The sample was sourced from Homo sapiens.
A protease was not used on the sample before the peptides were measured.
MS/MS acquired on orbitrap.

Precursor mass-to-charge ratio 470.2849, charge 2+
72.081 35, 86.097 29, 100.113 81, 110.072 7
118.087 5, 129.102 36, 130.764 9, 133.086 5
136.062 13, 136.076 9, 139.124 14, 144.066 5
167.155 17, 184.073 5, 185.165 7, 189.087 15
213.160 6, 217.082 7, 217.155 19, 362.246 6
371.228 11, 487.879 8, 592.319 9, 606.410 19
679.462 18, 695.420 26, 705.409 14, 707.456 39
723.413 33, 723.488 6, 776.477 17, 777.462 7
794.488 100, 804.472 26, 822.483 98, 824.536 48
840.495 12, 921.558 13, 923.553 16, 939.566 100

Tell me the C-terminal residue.
V, that is, valine.

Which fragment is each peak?
118.09 [y1]; 217.16 [y2]; 723.49 [y6]; 362.25 [y6^2]; 824.54 [y7]; 217.08 [b2]; 723.41 [b6]; 822.48 [b7]; 592.32 [b5-H2O]; 705.41 [b6-H2O]; 804.47 [b7-H2O]; 189.09 [a2]; 695.42 [a6]; 794.49 [a7]; 939.57 [p]; 72.08 [immonium V]; 86.10 [immonium L/I]; 110.07 [immonium H]

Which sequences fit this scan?
DTKKHLVV, 0.95

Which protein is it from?
Exosome complex component RRP4 (EXOSC2, Q13868), residues 21 to 28.

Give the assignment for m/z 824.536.
mz=824.536; ion=y7; description=the last 7 residues (TKKHLVV), charge 1+